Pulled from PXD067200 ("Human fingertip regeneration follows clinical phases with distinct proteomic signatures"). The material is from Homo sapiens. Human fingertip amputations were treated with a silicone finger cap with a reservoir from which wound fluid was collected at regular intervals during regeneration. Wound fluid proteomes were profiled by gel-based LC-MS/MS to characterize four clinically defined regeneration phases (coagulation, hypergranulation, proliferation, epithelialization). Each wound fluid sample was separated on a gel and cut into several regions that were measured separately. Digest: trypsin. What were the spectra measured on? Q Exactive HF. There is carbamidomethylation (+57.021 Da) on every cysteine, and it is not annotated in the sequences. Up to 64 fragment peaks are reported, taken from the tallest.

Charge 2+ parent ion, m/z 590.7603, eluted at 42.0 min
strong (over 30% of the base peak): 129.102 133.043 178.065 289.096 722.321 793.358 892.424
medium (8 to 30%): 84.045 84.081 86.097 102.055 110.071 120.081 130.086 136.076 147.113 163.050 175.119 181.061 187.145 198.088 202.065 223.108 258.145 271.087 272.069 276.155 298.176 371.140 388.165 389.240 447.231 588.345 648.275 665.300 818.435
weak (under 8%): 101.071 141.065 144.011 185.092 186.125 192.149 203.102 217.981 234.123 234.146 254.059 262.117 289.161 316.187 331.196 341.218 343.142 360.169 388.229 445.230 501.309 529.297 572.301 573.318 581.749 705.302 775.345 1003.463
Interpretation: CQVAGW[Dioxidation]GSQR (prob. 90%)
Formula: C47H73N17O17S | Share of listed intensity explained: 48% | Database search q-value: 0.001 | Protein match: Azurocidin (AZU1, P20160) | Location: 149-158 | Taxon: Homo sapiens | Order taken from the database: C1-Q2, G7-Q9
Fragment annotation: {"imm. Q-NH3": 84.045, "imm. Q": 101.071, "a1": 133.043, "y1": 175.119, "b2-H2O": 271.087, "b2-NH3": 272.069, "b2": 289.096, "a3": 360.169, "b3-NH3": 371.140, "b3": 388.165, "y4": 447.231, "y5-NH3": 648.275, "y5": 665.300, "y6-NH3": 705.302, "y6": 722.321, "y7-H2O": 775.345, "y7": 793.358, "y8": 892.424, "y9-NH3": 1003.463}